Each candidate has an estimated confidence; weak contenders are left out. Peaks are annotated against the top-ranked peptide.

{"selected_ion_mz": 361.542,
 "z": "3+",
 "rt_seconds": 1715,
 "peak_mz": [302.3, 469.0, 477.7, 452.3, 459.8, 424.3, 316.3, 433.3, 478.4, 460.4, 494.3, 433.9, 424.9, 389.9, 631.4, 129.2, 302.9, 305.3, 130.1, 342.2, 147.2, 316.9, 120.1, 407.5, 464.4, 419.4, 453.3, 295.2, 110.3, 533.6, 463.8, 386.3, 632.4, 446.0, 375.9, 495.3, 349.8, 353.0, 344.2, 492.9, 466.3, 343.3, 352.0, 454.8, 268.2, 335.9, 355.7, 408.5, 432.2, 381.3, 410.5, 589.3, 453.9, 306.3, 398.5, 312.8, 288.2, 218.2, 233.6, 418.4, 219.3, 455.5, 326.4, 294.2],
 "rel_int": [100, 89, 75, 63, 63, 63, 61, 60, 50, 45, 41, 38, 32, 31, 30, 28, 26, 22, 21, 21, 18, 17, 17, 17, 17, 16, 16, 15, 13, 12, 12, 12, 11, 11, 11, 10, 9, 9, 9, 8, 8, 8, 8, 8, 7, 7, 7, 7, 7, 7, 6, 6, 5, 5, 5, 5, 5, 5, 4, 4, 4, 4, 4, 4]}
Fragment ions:
120.1,Imm-F
129.2,y(1)-H2O
147.2,y(1)
218.2,y(2)
268.2,b(2)
288.2,y(3)-NH3
295.2,y(5)^2+
305.3,y(3)
316.3,b(5)^2+
381.3,b(3)
389.9,b(6)^2+
433.3,b(7)^2+
452.3,y(4)
453.3,y(4) isotope
469.0,b(8)^2+
494.3,b(4)
495.3,b(4) isotope
589.3,y(5)
631.4,b(5)
632.4,b(5) isotope
Proposed sequence: (pyro)-QRLIHFSAK [very high]
PTMs: cyclisation to pyroglutamate on the N-terminus
Calculated monoisotopic mass: 1081.6033 Da
Share of listed intensity explained: 40%
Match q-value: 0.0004

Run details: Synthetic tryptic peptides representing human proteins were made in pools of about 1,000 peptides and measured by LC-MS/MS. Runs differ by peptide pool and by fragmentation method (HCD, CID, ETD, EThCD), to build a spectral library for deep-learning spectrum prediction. The sample: run type: standard; material: synthetic tryptic peptide pool. MS instrument: Orbitrap Fusion ETD | fragmentation: CID. The fragment scans are low resolution (about ±0.5 m/z). No biological sample was used; the peptides were synthesised.